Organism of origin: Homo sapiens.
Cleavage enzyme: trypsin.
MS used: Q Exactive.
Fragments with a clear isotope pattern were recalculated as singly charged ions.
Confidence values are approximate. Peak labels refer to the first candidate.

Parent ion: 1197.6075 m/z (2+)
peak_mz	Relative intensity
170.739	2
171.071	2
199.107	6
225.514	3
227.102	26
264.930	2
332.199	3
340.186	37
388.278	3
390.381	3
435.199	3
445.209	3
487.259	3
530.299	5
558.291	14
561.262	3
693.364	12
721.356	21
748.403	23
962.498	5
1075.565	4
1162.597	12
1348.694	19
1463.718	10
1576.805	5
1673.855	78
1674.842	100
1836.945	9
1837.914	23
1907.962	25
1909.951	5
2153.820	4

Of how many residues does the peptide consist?
Number of residues: 20.

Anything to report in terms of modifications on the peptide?
Modifications to report: none.

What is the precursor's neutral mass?
2393.200 Da, the result of (m/z minus 1.00728) times 2.

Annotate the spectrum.
y3 +MER at 435.20, y6 +SIL at 748.40, y8 +VD at 962.50, y11 +WSI at 1348.69, y12 +D at 1463.72, y13 +L at 1576.81, y14 +P at 1673.86, y16 +AY at 1907.96, b2 +PE at 227.10, b3 +L at 340.19, b4 +F at 487.26, b5 +A at 558.29, b6 +Y at 721.36, a2 at 199.11, a5 at 530.30, a6 at 693.36, int(LFA) at 332.20

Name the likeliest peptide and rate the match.
PELFAYPLDWSIVDSILMER (firm)